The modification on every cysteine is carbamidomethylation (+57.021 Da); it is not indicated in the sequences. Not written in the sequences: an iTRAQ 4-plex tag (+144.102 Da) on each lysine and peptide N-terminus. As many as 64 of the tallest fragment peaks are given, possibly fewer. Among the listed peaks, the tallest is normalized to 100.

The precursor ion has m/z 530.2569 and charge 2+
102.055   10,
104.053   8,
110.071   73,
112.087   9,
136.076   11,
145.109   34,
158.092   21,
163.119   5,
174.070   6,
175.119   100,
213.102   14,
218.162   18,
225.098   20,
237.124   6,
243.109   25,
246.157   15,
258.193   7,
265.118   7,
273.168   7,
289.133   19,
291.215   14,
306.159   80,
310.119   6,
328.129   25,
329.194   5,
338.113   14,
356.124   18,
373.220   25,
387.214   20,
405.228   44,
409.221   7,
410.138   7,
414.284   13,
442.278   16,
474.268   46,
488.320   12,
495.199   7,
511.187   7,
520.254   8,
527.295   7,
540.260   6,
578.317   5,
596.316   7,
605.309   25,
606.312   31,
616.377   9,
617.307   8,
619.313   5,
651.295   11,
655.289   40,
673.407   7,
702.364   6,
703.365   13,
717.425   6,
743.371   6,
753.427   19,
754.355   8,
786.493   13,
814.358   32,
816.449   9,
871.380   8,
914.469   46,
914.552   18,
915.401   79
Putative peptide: TYMDVMR
Estimated confidence: 99%
Modified residues: only the fixed ones; Monoisotopic mass: 1058.5011 Da; Explained intensity: 41%; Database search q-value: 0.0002; Protein: Splicing factor 3B subunit 1 (Sf3b1, Q99NB9); Organism: Mus musculus; Residues whose order the peaks leave open: none
Annotation:
* 104.05 = Imm-M
* 112.09 = Imm-R-NH3
* 136.08 = Imm-Y
* 145.11 = intact tag
* 158.09 = y1-NH3
* 175.12 = y1
* 218.16 = a1
* 246.16 = b1
* 289.13 = y2-NH3
* 306.16 = y2
* 387.21 = y3-H2O
* 405.23 = y3
* 409.22 = b2
* 410.14 = YMD internal
* 520.25 = y4
* 540.26 = b3
* 651.30 = y5
* 655.29 = b4
* 754.36 = b5
* 814.36 = y6

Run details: Sample organism: Mus musculus. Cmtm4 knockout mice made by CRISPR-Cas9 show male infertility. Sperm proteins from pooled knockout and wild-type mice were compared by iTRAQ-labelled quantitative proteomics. Sample conditions: material: sperm; itraq mix: Cmtm4 knockout and wild type. The peptides come from proteins digested with trypsin. Data acquired on Q Exactive.